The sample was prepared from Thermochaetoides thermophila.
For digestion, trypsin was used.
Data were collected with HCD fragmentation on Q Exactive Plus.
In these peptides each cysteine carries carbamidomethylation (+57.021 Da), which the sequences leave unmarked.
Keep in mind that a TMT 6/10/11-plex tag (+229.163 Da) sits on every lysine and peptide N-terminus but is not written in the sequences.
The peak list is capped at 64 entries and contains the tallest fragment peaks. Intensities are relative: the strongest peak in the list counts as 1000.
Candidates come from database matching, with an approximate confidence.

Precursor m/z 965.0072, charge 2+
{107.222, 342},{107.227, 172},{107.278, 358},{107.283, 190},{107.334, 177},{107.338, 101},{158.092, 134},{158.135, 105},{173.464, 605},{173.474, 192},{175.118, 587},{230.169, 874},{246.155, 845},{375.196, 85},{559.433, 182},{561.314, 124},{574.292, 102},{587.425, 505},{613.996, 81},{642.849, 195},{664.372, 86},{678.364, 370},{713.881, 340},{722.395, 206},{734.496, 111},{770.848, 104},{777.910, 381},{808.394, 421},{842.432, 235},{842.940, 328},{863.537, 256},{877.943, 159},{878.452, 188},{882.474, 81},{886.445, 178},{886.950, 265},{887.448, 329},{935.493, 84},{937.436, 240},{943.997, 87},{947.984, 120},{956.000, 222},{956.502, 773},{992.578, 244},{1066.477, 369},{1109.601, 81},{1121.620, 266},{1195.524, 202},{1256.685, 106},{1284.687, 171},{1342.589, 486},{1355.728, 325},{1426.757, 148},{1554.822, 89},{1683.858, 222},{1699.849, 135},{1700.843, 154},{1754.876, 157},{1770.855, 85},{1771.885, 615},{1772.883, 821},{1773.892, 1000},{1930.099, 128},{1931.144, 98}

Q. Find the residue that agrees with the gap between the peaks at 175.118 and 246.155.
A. Observed 71.037, residue mass 71.037, matched to alanine (A).

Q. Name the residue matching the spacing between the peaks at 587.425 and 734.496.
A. Delta = 147.071; match: phenylalanine (F) (residue mass 147.068).

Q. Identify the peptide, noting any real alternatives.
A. KFEEEYAAQEAR - 0.99

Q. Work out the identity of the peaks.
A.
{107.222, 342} [?],{107.227, 172} [?],{107.278, 358} [?],{107.283, 190} [?],{107.334, 177} [?],{107.338, 101} [?],{158.092, 134} [y1-NH3],{158.135, 105} [?],{173.464, 605} [?],{173.474, 192} [?],{175.118, 587} [y1],{230.169, 874} [whole tag],{246.155, 845} [y2],{375.196, 85} [y3],{559.433, 182} [a1],{561.314, 124} [?],{574.292, 102} [y5],{587.425, 505} [b1],{613.996, 81} [?],{642.849, 195} [b6++],{664.372, 86} [?],{678.364, 370} [b7++],{713.881, 340} [b8++],{722.395, 206} [?],{734.496, 111} [b2],{770.848, 104} [?],{777.910, 381} [b9++],{808.394, 421} [y7],{842.432, 235} [b10++],{842.940, 328} [b10++ 13C],{863.537, 256} [b3],{877.943, 159} [b11++],{878.452, 188} [b11++ 13C],{882.474, 81} [?],{886.445, 178} [?],{886.950, 265} [?],{887.448, 329} [?],{935.493, 84} [?],{937.436, 240} [y8],{943.997, 87} [?],{947.984, 120} [?],{956.000, 222} [prec-H2O++],{956.502, 773} [prec-NH3++],{992.578, 244} [b4],{1066.477, 369} [y9],{1109.601, 81} [?],{1121.620, 266} [b5],{1195.524, 202} [y10],{1256.685, 106} [a6],{1284.687, 171} [b6],{1342.589, 486} [y11],{1355.728, 325} [b7],{1426.757, 148} [b8],{1554.822, 89} [b9],{1683.858, 222} [b10],{1699.849, 135} [?],{1700.843, 154} [?],{1754.876, 157} [?],{1770.855, 85} [?],{1771.885, 615} [?],{1772.883, 821} [?],{1773.892, 1000} [?],{1930.099, 128} [?],{1931.144, 98} [?]

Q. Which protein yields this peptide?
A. ubiquitinyl hydrolase 1 (CTHT_0061210, G0SF90, Chaetomium thermophilum), residues 597 to 608.